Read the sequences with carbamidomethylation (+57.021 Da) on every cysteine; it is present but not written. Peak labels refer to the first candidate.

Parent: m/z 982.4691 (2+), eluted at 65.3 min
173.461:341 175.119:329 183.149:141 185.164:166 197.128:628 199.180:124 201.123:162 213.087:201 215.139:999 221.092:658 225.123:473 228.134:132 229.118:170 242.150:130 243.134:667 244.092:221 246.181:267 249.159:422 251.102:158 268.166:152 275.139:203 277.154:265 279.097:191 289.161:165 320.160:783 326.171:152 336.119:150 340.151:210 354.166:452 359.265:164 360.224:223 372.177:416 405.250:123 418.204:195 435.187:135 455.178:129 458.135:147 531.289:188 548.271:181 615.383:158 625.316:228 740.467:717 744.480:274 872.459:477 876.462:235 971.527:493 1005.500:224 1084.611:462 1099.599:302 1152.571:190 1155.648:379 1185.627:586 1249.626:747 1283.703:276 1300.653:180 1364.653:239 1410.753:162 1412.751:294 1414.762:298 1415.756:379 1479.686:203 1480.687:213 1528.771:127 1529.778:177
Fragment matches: 201.123 a2, 229.118 b2, 246.181 y2, 340.151 b3-18, 359.265 y3, 615.383 y6, 625.316 y11(2+), 876.462 y8, 1005.500 y9, 1152.571 y10, 1185.627 y11-64, 1249.626 y11, 1300.653 y12-64, 1364.653 y12
Proposed peptide: DIELEDPFENM[Oxidation]GAQLVK
Certainty: near certain, 99%
PTMs: oxidation on M11
Calculated mass: 1962.9245 Da
Precursor mass error: -0.4 ppm
Share of listed intensity explained: 20%
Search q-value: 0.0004
Neutral mass: 1962.924 Da
Order not shown by the fragments: D1-I2, E3-E5, N10-M11, G12-Q14, V16-K17

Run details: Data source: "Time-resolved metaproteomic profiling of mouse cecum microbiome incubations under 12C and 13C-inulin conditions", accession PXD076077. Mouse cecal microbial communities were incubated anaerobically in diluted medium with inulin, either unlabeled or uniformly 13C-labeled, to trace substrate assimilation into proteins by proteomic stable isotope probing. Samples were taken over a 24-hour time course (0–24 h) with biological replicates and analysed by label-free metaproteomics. Digestion: trypsin. The instrument was Orbitrap Fusion, and the fragmentation method was HCD.